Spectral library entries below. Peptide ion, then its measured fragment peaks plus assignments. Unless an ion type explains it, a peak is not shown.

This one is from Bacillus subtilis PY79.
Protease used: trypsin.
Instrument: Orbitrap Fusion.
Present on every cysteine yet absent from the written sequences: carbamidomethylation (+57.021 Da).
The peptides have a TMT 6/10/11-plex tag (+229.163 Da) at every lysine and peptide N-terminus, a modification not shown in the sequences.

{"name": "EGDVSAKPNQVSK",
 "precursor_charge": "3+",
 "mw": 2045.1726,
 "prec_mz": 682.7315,
 "ions": [[230.171,1.00,"intact tag"],[331.219,0.11,"a1"],[340.163,0.10,"internal PNQ"],[359.214,0.15,"b1"],[376.277,0.18,"y1"],[463.310,0.37,"y2"],[531.263,0.64,"b3"],[562.378,0.18,"y3"],[630.331,0.14,"b4"],[690.437,0.12,"y4"],[717.364,0.21,"b5"],[788.402,0.17,"b6"],[901.533,0.85,"y6"],[1117.666,0.32,"a7"],[1145.659,0.51,"b7"],[1258.792,0.09,"y7"],[1356.756,0.17,"b9"],[1416.861,0.09,"y9"],[1456.821,0.17,"a10"],[1484.816,0.31,"b10"],[1515.930,0.19,"y10"],[1555.887,0.10,"a11"],[1583.886,0.09,"b11"]]}
Conf.: 99%

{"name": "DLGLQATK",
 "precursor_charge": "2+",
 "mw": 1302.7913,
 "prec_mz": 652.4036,
 "ions": [[230.171,1.00,"intact tag"],[345.198,0.69,"b1"],[376.277,0.43,"y1"],[430.288,0.18,"a2"],[458.283,0.21,"b2"],[477.325,0.27,"y2"],[515.304,0.46,"b3"],[548.362,0.36,"y3"],[600.394,0.24,"a4"],[628.389,0.40,"b4"],[659.395,0.10,"y4-NH3"],[676.421,0.25,"y4"],[728.453,0.14,"a5"],[756.448,0.49,"b5"],[789.505,0.11,"y5"],[827.484,0.25,"b6"],[846.527,0.27,"y6"],[928.532,0.13,"b7"],[959.611,0.29,"y7"]]}
Conf.: 99%

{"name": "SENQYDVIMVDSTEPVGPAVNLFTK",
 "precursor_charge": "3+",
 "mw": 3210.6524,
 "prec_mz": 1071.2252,
 "ions": [[120.081,0.05,"F immonium"],[136.076,0.08,"Y immonium"],[155.082,0.04,"internal GP"],[169.098,0.04,"internal PA"],[169.134,0.07,"internal PV-CO"],[197.129,0.03,"internal PV"],[226.119,0.07,"internal GPA"],[230.171,0.30,"intact tag"],[279.098,0.04,"internal YD"],[325.188,0.03,"internal VGPA"],[376.277,0.18,"y1"],[446.246,0.04,"b2"],[477.325,0.14,"y2"],[560.290,0.04,"b3"],[624.394,0.21,"y3"],[688.348,0.24,"b4"],[737.478,0.11,"y4"],[851.413,0.09,"b5"],[851.520,0.22,"y5"],[949.415,0.04,"b6-NH3"],[950.588,0.07,"y6"],[966.439,1.00,"b6"],[1037.514,0.03,"a7"],[1065.507,0.62,"b7"],[1118.681,0.14,"y8"],[1175.700,0.15,"y9"],[1178.592,0.26,"b8"],[1309.634,0.08,"b9"],[1371.820,0.13,"y11"]]}
Conf.: 99%

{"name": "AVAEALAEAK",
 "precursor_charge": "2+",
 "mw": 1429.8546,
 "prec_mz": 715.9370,
 "ions": [[201.087,0.05,"internal AE"],[230.171,1.00,"intact tag"],[272.125,0.07,"internal AEA"],[273.213,0.27,"a1"],[301.208,0.70,"b1"],[372.282,0.23,"a2"],[376.277,0.42,"y1"],[400.277,0.53,"b2"],[443.319,0.05,"a3"],[447.315,0.43,"y2"],[471.315,0.32,"b3"],[572.363,0.13,"a4"],[576.358,0.30,"y3"],[600.358,0.73,"b4"],[643.400,0.10,"a5"],[647.396,0.41,"y4"],[671.396,0.79,"b5"],[756.484,0.05,"a6"],[760.481,0.24,"y5"],[784.481,0.51,"b6"],[831.518,0.31,"y6"],[855.519,0.35,"b7"],[960.561,0.22,"y7"],[984.561,0.32,"b8"],[1031.598,0.36,"y8"],[1055.598,0.09,"b9"],[1130.668,0.20,"y9"]]}
Conf.: 99%

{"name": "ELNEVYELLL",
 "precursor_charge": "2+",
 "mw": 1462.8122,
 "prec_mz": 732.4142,
 "ions": [[102.055,0.05,"E immonium"],[136.076,0.30,"Y immonium"],[215.140,0.02,"internal EL-CO"],[227.176,0.02,"y2-H2O"],[230.171,0.05,"intact tag"],[243.134,0.02,"internal EL"],[245.186,0.04,"y2"],[265.119,0.03,"internal YE-CO"],[293.114,0.12,"internal YE"],[331.219,0.01,"a1"],[359.214,0.06,"b1"],[472.298,0.07,"b2"],[586.341,0.14,"b3"],[687.389,0.10,"a4"],[715.384,1.00,"b4"],[786.458,0.11,"a5"],[796.442,0.02,"b5-H2O"],[797.428,0.02,"b5-NH3"],[814.453,0.91,"b5"],[949.520,0.05,"a6"],[960.489,0.01,"b6-NH3"],[977.516,0.35,"b6"],[1078.563,0.10,"a7"],[1089.534,0.02,"b7-NH3"],[1106.558,0.50,"b7"],[1219.642,0.04,"b8"]]}
Conf.: 99%